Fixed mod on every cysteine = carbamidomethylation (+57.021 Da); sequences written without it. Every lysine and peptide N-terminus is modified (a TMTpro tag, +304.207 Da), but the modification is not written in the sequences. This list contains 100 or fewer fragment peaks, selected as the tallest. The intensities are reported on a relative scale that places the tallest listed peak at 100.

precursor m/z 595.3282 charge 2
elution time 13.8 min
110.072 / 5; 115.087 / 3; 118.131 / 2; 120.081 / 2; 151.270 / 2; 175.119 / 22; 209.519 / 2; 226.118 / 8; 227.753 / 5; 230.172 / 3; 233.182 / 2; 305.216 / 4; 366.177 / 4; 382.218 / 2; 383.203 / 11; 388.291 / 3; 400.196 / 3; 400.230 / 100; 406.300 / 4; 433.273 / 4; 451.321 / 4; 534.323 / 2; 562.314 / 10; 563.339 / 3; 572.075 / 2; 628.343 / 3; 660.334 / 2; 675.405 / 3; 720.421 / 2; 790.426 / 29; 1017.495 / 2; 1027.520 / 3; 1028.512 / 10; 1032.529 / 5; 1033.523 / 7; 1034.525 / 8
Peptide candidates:
1) QELDPQR (0.90)
Mods: only the fixed ones
Molecular formula: C44[13C]7H85N13[15N]2O17
Calculated monoisotopic mass: 1188.6423 Da
Precursor error: -0.4 ppm
Matched intensity: 69%
Backbone bonds with an ion: 5 of 6
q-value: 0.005
Taxon: Homo sapiens
Measured neutral mass: 1188.642 Da
Marked peaks: 175.119 = y1, 226.118 = internal-PQ, 305.216 = whole tag, 382.218 = y3-H2O, 383.203 = y3-NH3, 400.230 = y3, 433.273 = b1, 534.323 = a2, 562.314 = b2, 628.343 = y5, 675.405 = b3, 790.426 = b4

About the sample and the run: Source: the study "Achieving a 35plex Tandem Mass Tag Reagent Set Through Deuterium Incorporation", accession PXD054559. The material is from Homo sapiens. Digestion protease: trypsin. The method of fragmentation was HCD.